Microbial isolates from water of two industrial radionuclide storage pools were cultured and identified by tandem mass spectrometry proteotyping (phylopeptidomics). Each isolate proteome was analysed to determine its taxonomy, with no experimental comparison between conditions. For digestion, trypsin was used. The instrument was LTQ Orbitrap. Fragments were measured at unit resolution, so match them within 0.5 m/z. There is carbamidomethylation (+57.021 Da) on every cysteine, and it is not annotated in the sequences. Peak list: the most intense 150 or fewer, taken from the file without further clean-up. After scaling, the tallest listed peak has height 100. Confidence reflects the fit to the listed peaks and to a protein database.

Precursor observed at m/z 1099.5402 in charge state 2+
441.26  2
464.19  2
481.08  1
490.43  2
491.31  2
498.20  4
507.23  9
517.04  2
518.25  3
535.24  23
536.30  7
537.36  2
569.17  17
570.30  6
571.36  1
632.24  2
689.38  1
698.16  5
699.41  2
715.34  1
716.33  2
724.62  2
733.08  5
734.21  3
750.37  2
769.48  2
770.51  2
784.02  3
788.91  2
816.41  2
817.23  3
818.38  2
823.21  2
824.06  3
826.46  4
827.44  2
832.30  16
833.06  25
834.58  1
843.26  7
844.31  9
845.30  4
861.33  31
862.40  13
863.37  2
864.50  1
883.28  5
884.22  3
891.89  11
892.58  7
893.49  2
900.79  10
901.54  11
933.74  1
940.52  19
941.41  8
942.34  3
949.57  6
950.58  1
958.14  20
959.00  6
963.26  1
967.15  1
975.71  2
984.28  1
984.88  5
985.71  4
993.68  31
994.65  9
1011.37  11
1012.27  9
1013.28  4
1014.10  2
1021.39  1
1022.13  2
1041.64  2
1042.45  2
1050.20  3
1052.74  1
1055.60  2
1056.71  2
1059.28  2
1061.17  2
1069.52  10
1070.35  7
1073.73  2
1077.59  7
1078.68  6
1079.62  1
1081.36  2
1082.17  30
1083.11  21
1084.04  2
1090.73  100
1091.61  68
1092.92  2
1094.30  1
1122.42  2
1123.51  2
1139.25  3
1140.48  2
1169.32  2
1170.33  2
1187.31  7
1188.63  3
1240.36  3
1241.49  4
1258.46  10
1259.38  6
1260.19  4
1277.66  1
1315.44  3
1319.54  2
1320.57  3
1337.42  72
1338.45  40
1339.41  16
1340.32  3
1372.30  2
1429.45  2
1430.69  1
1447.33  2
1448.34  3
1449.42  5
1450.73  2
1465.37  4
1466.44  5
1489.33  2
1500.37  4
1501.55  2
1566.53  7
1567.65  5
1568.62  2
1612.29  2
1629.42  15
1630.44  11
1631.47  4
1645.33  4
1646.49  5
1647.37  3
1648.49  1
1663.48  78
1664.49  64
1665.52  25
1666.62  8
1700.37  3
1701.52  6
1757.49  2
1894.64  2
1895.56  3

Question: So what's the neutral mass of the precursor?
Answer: 2197.066 Da, where the mass equals 2 times (m/z − 1.00728).

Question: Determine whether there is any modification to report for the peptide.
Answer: No modifications to list.

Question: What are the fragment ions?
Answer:
1090.73 parent-H2O^2
1663.48 y(17)
1337.42 y(14)
1664.49 y(17) M+1
1338.45 y(14) M+1
993.68 y(20)^2
861.33 b(8)
535.24 b(5)
958.14 y(19)^2 or b(9)
940.52 b(9)-H2O or y(10)
569.17 y(5)
832.30 y(17)^2
862.40 b(8) M+1
1011.37 y(11)
891.89 y(18)-H2O^2
900.79 y(18)^2
1258.46 b(12)
1012.27 y(11) M+1
844.31 b(8)-NH3
507.23 a(5)
536.30 b(5) M+1
1566.53 y(16)
843.26 b(8)-H2O
1259.38 b(12) M+1
1567.65 y(16) M+1
883.28 y(9)
698.16 y(6)
498.20 y(4)
1241.49 b(12)-NH3
845.30 b(8)-NH3 M+1
826.46 y(8)
1320.57 y(14)-NH3
1315.44 b(13)
884.22 y(9) M+1
518.25 b(5)-NH3
1319.54 y(14)-H2O
1122.42 y(12)-NH3
827.44 y(8) M+1

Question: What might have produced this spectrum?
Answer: VIANHPTQPTQAGGGAEAGHER
Reliability: confident, 99%

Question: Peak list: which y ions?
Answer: y4, y5, y6, y8, y9, y11, y14, y16, y17, y18 and y20.

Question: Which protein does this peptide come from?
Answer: Helix-turn-helix transcriptional regulator (DEE74_09190, A0A2P4RCT6, Ralstonia pickettii), residues 73 to 94.